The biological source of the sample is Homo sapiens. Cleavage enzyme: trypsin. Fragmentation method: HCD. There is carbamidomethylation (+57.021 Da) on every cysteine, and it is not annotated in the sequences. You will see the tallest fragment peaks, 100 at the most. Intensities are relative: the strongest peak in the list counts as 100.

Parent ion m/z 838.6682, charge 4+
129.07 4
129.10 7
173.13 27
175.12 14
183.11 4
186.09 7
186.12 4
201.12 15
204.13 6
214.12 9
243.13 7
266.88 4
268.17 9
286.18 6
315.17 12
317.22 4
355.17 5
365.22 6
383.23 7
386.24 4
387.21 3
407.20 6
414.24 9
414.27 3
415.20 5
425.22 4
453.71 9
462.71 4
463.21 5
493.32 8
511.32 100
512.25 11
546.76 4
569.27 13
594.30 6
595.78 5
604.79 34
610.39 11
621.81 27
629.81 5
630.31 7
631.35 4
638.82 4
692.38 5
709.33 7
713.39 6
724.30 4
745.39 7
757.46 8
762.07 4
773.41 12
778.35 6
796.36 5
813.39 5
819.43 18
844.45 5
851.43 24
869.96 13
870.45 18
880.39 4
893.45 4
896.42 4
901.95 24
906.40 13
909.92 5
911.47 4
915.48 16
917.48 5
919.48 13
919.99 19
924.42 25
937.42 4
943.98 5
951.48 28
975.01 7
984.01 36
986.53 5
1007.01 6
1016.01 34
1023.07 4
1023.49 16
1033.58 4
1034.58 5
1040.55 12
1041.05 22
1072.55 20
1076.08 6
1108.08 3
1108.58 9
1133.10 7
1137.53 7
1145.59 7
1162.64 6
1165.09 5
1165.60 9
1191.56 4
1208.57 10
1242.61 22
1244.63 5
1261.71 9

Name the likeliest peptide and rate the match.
{"TVQHQDSQVNALEVTPDRSM(+15.99)IAAAGYQHIR": "near certain"}

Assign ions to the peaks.
internal AG 129.07
a2 173.13
y1 175.12
b2-H2O 183.11
internal NA 186.09
internal VN-CO 186.12
b2 201.12
internal VN 214.12
internal LE 243.13
internal SQV 315.17
b6²⁺ 355.17
y6²⁺ 387.21
b8-H2O²⁺ 453.71
b8²⁺ 462.71
b8²⁺ isotope 463.21
b9²⁺ 512.25
b10²⁺ 569.27
b5 594.30
b11-H2O²⁺ 595.78
b11²⁺ 604.79
b6 709.33
y13-CH4SO²⁺ 713.39
y13²⁺ 745.39
y6 773.41
b7-H2O 778.35
b7 796.36
y15-CH4SO²⁺ 819.43
y7 844.45
y15²⁺ 851.43
y16-CH4SO²⁺ 869.96
y16-CH4SO²⁺ isotope 870.45
a8 896.42
y16²⁺ 901.95
b8-H2O 906.40
y8 915.48
y17-CH4SO²⁺ 919.48
y17-CH4SO²⁺ isotope 919.99
b8 924.42
y17²⁺ 951.48
y18-CH4SO²⁺ 984.01
y9 986.53
y18-H2O²⁺ 1007.01
y18²⁺ 1016.01
b9 1023.49
y19-CH4SO²⁺ 1040.55
y19-CH4SO²⁺ isotope 1041.05
y19²⁺ 1072.55
y20²⁺ 1108.08
y21-CH4SO²⁺ 1133.10
b10 1137.53
y21²⁺ 1165.09
y21²⁺ isotope 1165.60
b11 1208.57

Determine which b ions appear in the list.
b2, b5, b6, b7, b8, b9, b10 and b11.

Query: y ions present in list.
y1, y6, y7, y8, y9, y13, y15, y16, y17, y18, y19, y20 and y21.

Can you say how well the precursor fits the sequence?
Calculation gives m/z 838.6679, hence an error of +0.3 ppm.